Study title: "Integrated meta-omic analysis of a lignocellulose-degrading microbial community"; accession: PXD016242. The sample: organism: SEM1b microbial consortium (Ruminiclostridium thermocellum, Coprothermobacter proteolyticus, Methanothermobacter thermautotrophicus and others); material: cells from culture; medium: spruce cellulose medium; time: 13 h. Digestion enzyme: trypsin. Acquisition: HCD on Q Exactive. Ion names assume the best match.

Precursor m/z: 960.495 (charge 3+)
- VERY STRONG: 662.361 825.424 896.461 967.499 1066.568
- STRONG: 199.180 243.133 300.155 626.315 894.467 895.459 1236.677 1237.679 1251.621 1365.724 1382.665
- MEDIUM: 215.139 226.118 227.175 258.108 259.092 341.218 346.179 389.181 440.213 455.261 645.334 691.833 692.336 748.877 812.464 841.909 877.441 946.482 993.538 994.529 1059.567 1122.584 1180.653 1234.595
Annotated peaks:
- 812.464: b8
- 346.179: y8-NH3++
- 1236.677: b12-NH3
- 1237.679: b12-NH3 isotope
Leading candidate: LPQVGGIFIQAESELAASNM(ox)VYGAAAAGK (0.45)